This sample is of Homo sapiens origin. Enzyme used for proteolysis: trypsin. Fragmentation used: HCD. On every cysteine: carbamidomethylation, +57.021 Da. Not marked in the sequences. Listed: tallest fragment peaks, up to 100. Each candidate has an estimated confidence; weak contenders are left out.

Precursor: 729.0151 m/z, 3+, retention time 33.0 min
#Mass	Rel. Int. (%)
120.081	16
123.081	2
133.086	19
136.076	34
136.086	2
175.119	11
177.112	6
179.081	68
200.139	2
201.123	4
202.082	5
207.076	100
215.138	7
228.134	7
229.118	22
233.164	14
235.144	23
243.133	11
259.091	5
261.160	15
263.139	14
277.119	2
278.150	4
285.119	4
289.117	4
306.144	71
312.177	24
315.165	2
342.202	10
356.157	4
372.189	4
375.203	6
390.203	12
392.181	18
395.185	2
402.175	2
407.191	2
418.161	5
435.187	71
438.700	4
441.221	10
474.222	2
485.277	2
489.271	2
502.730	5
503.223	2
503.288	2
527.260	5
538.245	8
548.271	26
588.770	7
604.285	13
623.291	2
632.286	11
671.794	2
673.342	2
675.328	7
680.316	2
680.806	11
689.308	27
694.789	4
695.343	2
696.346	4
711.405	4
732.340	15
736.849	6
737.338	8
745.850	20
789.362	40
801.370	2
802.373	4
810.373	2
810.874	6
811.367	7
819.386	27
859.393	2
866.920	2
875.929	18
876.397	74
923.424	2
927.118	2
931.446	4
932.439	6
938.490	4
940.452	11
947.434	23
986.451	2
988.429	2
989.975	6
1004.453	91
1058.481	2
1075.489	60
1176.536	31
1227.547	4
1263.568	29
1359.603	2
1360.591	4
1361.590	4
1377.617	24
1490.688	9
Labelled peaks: 120.081 [Imm-F], 136.076 [Imm-Y], 175.119 [y1], 179.081 [a1], 200.139 [LN-CO internal], 201.123 [VE-CO internal], 202.082 [NS internal], 207.076 [b1], 215.138 [EL-CO internal], 228.134 [LN internal], 229.118 [VE internal], 233.164 [LF-CO internal], 243.133 [EL internal], 261.160 [LF internal], 278.150 [a2], 306.144 [b2], 312.177 [y2], 315.165 [LNS internal], 342.202 [VEL internal], 372.189 [ELF-H2O internal], 375.203 [FLN internal], 390.203 [ELF internal], 395.185 [y7++], 407.191 [a3], 435.187 [b3], 438.700 [y8++], 441.221 [y3], 474.222 [y9++], 489.271 [VELF internal], 502.730 [y10++], 503.288 [ELFL internal], 538.245 [y11++], 548.271 [b4], 588.770 [y12++], 604.285 [y4], 623.291 [y13-H2O++], 632.286 [y13++], 675.328 [y5], 680.806 [y14-NH3++], 689.308 [y14++], 695.343 [b5], 732.340 [y6], 736.849 [y15-H2O++], 737.338 [y15-NH3++], 745.850 [y15++], 789.362 [y7], 810.373 [y16-H2O++], 810.874 [y16-NH3++], 819.386 [y16++], 866.920 [y17-H2O++], 875.929 [y17++], 876.397 [y8], 931.446 [y18-H2O++], 940.452 [y18++], 947.434 [y9], 986.451 [y10-H2O], 989.975 [y19++], 1004.453 [y10], 1075.489 [y11], 1176.536 [y12], 1263.568 [y13], 1359.603 [y14-H2O], 1360.591 [y14-NH3], 1361.590 [y14-NH3 13C], 1377.617 [y14], 1490.688 [y15]
Best match: [Carbamyl]-YVELFLNSTAGASGGAYEHR
Confidence in the match: 99%
Formula: C96H141N27O32; Theoretical neutral mass: 2184.0236 Da; Error: -0.1 ppm; Backbone bonds with an ion: 19 of 19; From protein: Heterogeneous nuclear ribonucleoprotein H (HNRNPH1, P31943); Observed mass: 2184.023 Da